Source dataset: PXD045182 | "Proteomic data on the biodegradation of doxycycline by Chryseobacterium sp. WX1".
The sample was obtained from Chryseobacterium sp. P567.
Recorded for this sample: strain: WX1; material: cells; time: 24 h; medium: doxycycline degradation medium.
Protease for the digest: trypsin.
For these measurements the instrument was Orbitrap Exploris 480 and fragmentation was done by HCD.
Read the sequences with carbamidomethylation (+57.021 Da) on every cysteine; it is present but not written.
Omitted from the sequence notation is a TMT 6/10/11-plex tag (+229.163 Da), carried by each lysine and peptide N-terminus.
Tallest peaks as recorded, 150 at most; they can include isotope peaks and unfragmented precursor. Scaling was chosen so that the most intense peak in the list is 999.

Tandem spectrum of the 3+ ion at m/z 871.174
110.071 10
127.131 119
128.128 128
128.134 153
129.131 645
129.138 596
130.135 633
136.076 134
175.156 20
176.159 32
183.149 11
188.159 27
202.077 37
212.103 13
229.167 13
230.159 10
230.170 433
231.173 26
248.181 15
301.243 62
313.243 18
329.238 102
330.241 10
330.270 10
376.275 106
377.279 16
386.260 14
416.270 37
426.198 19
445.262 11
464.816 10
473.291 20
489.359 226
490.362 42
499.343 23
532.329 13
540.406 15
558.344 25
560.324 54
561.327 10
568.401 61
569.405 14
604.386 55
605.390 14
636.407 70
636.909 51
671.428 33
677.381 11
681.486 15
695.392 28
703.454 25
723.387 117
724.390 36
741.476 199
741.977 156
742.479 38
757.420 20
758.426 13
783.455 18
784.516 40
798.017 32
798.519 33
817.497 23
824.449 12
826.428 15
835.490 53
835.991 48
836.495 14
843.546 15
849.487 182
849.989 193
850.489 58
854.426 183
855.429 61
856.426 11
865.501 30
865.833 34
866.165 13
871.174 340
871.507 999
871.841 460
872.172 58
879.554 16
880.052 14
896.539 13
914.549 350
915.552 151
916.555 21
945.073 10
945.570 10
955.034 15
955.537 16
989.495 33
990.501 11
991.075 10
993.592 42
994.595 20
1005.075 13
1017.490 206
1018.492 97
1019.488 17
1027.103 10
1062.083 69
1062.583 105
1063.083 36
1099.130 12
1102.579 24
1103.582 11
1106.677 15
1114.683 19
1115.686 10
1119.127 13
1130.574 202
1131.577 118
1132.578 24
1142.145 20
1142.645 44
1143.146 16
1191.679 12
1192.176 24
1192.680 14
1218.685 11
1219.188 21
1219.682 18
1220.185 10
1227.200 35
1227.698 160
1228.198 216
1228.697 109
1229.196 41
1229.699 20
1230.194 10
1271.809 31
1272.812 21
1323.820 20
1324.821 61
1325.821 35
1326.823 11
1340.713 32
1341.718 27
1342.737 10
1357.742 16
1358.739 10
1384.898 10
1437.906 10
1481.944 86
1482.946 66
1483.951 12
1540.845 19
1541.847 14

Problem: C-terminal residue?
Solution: Lysine, i.e. K.

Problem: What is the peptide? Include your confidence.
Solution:
#1 VSGSYMYLPIKPNVDIK	very strong, 99%

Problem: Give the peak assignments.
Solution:
127.131,tag reporter
128.128,tag reporter
128.134,tag reporter
129.131,tag reporter
129.138,tag reporter
130.135,tag reporter
136.076,immonium Y
212.103,int. PN
230.170,intact tag
231.173,intact tag 13C
301.243,a1
329.238,b1
330.241,b1 13C
376.275,y1
377.279,y1 13C
416.270,b2
426.198,int. PNVD
473.291,b3
489.359,y2
490.362,y2 13C
532.329,a4
560.324,b4
561.327,b4 13C
568.401,int. PIK
569.405,int. PIK 13C
604.386,y3
605.390,y3 13C
636.407,y7(2+)
636.909,y7(2+) 13C
681.486,int. LPIK
695.392,a5
703.454,y4
723.387,b5
724.390,b5 13C
741.476,y9(2+)
741.977,y9(2+) 13C
742.479,y9(2+) 13C2
798.017,y10(2+)
798.519,y10(2+) 13C
817.497,y5
826.428,a6
849.487,b11(2+)
849.989,b11(2+) 13C
850.489,b11(2+) 13C2
854.426,b6
855.429,b6 13C
856.426,b6 13C2
865.501,p-NH3(3+)
865.833,p-NH3(3+) 13C
866.165,p-NH3(3+) 13C2
871.174,p(3+)
871.507,p(3+) 13C
871.841,p(3+) 13C2
872.172,p(3+) 13C3
879.554,y11(2+)
880.052,y11(2+) 13C
896.539,y6-H2O
914.549,y6
915.552,y6 13C
916.555,y6 13C2
945.073,y12(2+)
945.570,y12(2+) 13C
955.034,b13(2+)
955.537,b13(2+) 13C
989.495,a7
990.501,a7 13C
1017.490,b7
1018.492,b7 13C
1019.488,b7 13C2
1062.083,b15(2+)
1062.583,b15(2+) 13C
1063.083,b15(2+) 13C2
1102.579,a8
1103.582,a8 13C
1130.574,b8
1131.577,b8 13C
1132.578,b8 13C2
1142.145,y16(2+)
1142.645,y16(2+) 13C
1143.146,y16(2+) 13C2
1271.809,y7
1272.812,y7 13C
1340.713,b10
1341.718,b10 13C
1384.898,y8
1481.944,y9
1482.946,y9 13C
1483.951,y9 13C2